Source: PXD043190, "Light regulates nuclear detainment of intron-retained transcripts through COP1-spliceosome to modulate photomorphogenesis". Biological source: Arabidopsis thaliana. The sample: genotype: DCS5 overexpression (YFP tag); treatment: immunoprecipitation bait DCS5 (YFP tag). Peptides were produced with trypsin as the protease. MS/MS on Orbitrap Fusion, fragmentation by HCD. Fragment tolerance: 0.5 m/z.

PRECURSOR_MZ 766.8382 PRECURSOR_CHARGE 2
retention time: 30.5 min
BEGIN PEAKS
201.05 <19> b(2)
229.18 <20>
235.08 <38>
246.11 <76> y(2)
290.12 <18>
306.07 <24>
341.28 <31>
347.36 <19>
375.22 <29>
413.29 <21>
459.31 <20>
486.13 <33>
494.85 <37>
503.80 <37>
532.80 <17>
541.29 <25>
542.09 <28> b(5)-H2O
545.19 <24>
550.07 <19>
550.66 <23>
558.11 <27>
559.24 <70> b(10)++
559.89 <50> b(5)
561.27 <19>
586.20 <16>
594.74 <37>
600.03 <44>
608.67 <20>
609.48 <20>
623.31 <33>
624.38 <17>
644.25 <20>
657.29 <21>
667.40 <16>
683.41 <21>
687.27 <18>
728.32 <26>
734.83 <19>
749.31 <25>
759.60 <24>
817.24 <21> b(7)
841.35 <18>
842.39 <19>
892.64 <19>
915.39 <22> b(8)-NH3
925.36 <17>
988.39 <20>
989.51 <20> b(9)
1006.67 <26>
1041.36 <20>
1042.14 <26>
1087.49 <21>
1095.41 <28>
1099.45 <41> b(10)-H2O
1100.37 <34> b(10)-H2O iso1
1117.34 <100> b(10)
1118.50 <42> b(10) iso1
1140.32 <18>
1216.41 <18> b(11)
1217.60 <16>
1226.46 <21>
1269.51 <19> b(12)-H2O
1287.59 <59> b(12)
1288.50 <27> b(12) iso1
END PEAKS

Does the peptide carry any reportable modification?
No, there is none to report.

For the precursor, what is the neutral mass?
Mass (neutral) 1531.662 Da, computed as (m/z − 1.00728) × 2.

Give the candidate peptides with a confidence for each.
EADDEKEDGQVAIN (prob. 99%)

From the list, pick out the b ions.
b2, b5, b7, b9, b10, b11 and b12.

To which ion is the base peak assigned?
Ion: b(10). m/z: 1117.34. Corresponds to the first 10 residues (EADDEKEDGQ), charge 1+.